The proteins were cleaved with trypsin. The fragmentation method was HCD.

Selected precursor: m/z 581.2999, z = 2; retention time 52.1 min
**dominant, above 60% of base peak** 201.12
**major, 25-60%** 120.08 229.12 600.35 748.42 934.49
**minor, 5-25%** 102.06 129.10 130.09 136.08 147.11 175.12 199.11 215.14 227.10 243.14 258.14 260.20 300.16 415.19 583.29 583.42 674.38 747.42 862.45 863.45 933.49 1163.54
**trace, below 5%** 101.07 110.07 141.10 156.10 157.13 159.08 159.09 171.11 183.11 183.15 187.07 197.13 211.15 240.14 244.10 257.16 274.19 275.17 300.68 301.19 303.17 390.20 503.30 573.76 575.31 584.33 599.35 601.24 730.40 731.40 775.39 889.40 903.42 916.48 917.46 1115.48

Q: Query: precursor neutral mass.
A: By the relation M = (m/z − 1.00728) × 2, M is 1160.585 Da.

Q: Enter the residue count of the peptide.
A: 10 residues long.

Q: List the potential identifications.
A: DIADFPTLNR
Match confidence: secure, 99%

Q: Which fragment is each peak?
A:
- 201.12: a2+
- 600.35: y5+
- 229.12: b2+
- 120.08: immonium F
- 747.42: y6+
- 215.14: int TL
- 175.12: y1+
- 933.49: y8+
- 199.11: int PT
- 415.19: b4+
- 300.16: b3+
- 862.45: y7+
- 503.30: y4+
- 300.68: y5++
- 187.07: int AD
- 171.11: int PT-CO
- 916.48: y8-NH3+
- 197.13: int TL-H2O
- 159.08: int AD-CO
- 730.40: y6-NH3+

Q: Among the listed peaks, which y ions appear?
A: y1, y4, y5, y6, y7 and y8.